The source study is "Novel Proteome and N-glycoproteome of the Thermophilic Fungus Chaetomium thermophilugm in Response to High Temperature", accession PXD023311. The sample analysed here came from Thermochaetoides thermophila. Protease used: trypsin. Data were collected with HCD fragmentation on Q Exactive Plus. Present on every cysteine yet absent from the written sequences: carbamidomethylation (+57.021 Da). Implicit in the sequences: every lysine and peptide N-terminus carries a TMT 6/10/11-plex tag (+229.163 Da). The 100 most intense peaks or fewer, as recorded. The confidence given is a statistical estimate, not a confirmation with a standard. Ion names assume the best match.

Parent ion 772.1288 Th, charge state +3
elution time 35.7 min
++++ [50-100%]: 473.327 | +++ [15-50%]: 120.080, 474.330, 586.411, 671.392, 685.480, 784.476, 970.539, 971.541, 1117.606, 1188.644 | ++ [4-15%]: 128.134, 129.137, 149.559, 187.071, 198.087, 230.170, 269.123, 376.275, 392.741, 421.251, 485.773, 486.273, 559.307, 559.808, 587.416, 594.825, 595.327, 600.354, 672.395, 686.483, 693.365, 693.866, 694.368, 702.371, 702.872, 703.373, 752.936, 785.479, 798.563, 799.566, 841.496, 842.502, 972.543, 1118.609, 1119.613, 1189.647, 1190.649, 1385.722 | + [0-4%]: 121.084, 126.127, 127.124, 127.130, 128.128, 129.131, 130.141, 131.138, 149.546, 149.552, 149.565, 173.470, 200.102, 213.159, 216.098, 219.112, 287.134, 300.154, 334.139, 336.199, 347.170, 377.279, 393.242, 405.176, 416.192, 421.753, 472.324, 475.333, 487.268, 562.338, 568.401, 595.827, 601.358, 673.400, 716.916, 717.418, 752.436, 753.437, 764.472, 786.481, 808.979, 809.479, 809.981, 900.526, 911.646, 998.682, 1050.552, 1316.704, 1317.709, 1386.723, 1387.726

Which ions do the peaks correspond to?
m/z 376.275: y1 +K
m/z 473.327: y2 +P
m/z 586.411: y3 +I
m/z 685.480: y4 +V
m/z 798.563: y5 +L
m/z 911.646: y6 +L
m/z 998.682: y7 +S
m/z 487.268: b2 +EQ
m/z 600.354: b3 +L
m/z 671.392: b4 +A
m/z 784.476: b5 +I
m/z 841.496: b6 +G
m/z 970.539: b7 +E
m/z 1117.606: b8 +F
m/z 1188.644: b9 +A
m/z 1316.704: b10 +Q
m/z 568.401: y3-H2O
m/z 1385.722: b11-H2O
m/z 187.071: GE internal
m/z 198.087: QS-H2O internal
m/z 200.102: AQ internal
m/z 213.159: LV internal
m/z 216.098: QS internal
m/z 219.112: FA internal
m/z 269.123: AQS-H2O internal
m/z 287.134: AQS internal
m/z 300.154: IGE internal
m/z 334.139: GEF internal
m/z 347.170: FAQ internal
m/z 405.176: GEFA internal
m/z 120.080: immonium F
m/z 230.170: whole tag
m/z 126.127: reporter
m/z 127.124: reporter
m/z 127.130: reporter
m/z 128.128: reporter
m/z 128.134: reporter
m/z 129.131: reporter
m/z 129.137: reporter
m/z 130.141: reporter
m/z 131.138: reporter
m/z 121.084: immonium F M+1
m/z 377.279: y1 M+1
m/z 474.330: y2 M+1
m/z 475.333: y2 M+2
m/z 587.416: y3 M+1
m/z 601.358: b3 M+1
m/z 672.395: b4 M+1
m/z 673.400: b4 M+2
m/z 686.483: y4 M+1
m/z 785.479: b5 M+1
m/z 786.481: b5 M+2
m/z 799.566: y5 M+1
m/z 842.502: b6 M+1
m/z 971.541: b7 M+1
m/z 972.543: b7 M+2
m/z 1118.609: b8 M+1
m/z 1119.613: b8 M+2
m/z 1189.647: b9 M+1
m/z 1190.649: b9 M+2
m/z 1317.709: b10 M+1
m/z 1386.723: b11-H2O M+1
m/z 1387.726: b11-H2O M+2

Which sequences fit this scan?
EQLAIGEFAQSLLVIPK
Certainty: 99%

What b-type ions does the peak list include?
b2, b3, b4, b5, b6, b7, b8, b9 and b10.

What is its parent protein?
T-complex protein 1 subunit alpha (CTHT_0036130, G0S7A2, Chaetomium thermophilum), residues 442 to 458.